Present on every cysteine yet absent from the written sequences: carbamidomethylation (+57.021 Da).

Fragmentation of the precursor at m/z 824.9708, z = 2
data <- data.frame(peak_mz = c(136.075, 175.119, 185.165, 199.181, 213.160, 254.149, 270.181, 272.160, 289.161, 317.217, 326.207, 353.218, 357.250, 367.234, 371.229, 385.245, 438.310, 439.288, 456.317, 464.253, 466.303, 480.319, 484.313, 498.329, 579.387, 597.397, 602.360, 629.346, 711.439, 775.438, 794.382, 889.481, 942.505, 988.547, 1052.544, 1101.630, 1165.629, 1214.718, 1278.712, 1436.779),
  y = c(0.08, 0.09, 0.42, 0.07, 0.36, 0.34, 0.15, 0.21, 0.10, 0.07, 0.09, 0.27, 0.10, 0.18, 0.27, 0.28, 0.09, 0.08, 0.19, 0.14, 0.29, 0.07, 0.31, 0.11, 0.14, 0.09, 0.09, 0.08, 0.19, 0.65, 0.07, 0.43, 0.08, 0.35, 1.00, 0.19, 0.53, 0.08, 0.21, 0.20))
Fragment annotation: y3 (317.217) | y4 (464.253) | y7 (775.438) | y8 (889.481) | y9 (1052.544) | y10 (1165.629) | y11 (1278.712) | y13 (1436.779) | b2 (213.160) | b3 (270.181) | b4 (371.229) | b5 (484.313) | b6 (597.397) | y7-CH4SO (711.439) | y9-CH4SO (988.547) | y10-CH4SO (1101.630) | y11-CH4SO (1214.718) | b4-H2O (353.218) | b5-H2O (466.303) | b6-H2O (579.387) | a2 (185.165) | a5 (456.317) | LGT-H2O internal (254.149) | LGT internal (272.160) | LGTL internal (385.245) | Y immonium (136.075)
Putative IDs: {"VLGTLIYNPTLM(ox)AVK": "high, 99%"}
Mods: oxidation on M12; Formula: C76H129N17O21S; Calculated monoisotopic mass: 1647.9270 Da; Residues whose order the peaks leave open: V1-L2, P9-L11, A13-K15

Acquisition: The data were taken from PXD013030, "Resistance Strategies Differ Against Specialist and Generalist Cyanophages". Sample details: organism: Synechococcus; treatment: cyanophage infection. Digest: trypsin. Fragment spectra were generated by HCD and measured on Q Exactive.